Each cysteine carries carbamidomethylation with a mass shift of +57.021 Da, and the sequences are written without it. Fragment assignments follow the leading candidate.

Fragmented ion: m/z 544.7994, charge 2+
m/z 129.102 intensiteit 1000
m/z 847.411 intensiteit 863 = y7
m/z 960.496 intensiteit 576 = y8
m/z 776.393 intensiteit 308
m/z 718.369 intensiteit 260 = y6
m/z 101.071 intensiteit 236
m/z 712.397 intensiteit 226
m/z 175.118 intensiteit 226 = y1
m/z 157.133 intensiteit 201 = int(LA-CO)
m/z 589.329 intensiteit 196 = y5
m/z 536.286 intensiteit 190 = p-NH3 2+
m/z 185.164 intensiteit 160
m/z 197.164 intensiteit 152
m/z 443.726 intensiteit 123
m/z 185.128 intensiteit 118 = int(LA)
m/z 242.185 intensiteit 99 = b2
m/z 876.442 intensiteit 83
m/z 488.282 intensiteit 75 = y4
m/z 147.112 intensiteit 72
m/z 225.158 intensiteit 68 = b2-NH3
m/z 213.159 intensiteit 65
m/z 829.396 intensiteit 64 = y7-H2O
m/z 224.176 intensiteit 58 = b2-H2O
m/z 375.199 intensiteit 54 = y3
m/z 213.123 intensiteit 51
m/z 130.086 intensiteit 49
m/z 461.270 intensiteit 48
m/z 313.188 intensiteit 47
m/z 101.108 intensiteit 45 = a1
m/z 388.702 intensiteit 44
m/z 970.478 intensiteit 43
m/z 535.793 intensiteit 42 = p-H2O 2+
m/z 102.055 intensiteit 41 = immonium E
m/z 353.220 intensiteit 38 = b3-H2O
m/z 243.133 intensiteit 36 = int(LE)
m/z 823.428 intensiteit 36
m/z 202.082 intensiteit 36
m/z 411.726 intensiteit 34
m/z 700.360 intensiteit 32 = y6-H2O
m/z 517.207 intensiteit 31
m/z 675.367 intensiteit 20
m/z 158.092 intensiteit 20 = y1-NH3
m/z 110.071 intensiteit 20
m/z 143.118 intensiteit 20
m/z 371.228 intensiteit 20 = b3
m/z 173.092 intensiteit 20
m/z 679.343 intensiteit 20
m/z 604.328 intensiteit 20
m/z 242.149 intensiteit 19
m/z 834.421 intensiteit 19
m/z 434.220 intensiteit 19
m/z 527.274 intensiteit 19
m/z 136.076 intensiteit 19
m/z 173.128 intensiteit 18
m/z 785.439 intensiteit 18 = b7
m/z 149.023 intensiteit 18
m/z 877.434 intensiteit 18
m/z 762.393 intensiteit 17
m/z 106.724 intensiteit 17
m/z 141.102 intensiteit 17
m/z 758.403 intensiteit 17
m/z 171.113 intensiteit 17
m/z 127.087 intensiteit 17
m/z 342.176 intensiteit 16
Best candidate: KLEQ[+0.9840]TLAER
Confidence in the match: confident
Monoisotopic mass: 1087.5873 Da; Matched intensity: 51%; Cleavages seen: 8 of 8; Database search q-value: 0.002; Species: Dictyostelium discoideum; Residues the ladder does not order: none

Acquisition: The study covers Dictyostelium discoideum and Salmonella enterica subsp. enterica serovar Typhimurium str. 14028S. Sample details: fraction: gel slice 2. The digesting enzyme was trypsin. Which instrument and fragmentation? Q Exactive and HCD.